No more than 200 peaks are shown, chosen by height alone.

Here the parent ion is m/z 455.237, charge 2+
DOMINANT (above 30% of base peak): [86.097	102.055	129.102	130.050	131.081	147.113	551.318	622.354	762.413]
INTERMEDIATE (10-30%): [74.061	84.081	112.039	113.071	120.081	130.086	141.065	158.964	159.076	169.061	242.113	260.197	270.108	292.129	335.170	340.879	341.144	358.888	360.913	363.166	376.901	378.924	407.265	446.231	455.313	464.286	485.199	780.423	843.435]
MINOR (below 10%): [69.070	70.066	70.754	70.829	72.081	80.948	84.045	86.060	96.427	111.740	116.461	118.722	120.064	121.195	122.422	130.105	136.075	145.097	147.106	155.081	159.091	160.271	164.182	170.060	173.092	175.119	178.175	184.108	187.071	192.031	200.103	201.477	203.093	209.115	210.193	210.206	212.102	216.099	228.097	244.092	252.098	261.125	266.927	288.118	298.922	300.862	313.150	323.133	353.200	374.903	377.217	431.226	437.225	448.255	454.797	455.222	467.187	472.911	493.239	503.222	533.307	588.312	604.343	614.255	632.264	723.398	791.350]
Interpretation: [Acetyl]-SGTASGFIK
Match probability: 0.99
Mods: acetylation on the N-terminus
Calculated mass: 908.4603 Da
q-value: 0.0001
Protein: NADH-quinone oxidoreductase subunit I (nuoI, A0A060HFL4)
Protein positions: 2-10
Neutral mass: 908.459 Da
Residues the ladder does not order: none
Labelled peaks: 147.113: y1 | 260.197: y2 | 407.265: y3 | 464.286: y4 | 551.318: y5 | 622.354: y6 | 723.398: y7 | 780.423: y8 | 130.050: b1 | 187.071: b2 | 288.118: b3 | 129.102: y1-18 | 130.086: y1-17 | 533.307: y5-18 | 604.343: y6-18 | 353.200: y7-18^2+ | 762.413: y8-18 | 169.061: b2-18 | 270.108: b3-18 | 341.144: b4-18 | 485.199: b6-18 | 632.264: b7-18 | 102.055: a1 | 159.076: a2 | 446.231: p-18^2+ | 145.097: TA-28 internal | 155.081: TA-18 internal | 173.092: TA internal | 216.099: ASG internal | 292.129: SGF internal | 363.166: ASGF internal | 74.061: imm T | 84.081: imm K-17 | 86.097: imm L/I | 120.081: imm F | 130.105: y1-18 isotope

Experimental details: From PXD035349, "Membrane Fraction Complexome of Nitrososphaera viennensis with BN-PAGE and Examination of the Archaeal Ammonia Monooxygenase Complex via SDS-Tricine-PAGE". Taxon: Nitrososphaera viennensis EN76. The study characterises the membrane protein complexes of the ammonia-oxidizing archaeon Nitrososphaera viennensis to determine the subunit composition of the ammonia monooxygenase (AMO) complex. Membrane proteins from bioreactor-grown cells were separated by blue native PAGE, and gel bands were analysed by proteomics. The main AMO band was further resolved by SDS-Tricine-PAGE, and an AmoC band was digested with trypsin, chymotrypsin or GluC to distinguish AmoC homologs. Sample conditions: strain: EN76; material: membrane fraction; medium: freshwater medium with ammonium chloride and pyruvate; setting: continuous bioreactor culture; extract: n-dodecyl-beta-D-maltoside solubilised membrane proteins, gel bands. The peptides come from proteins digested with trypsin. Spectra were acquired on Q Exactive HF. The software merged each recognised isotope cluster into one peak at charge 1.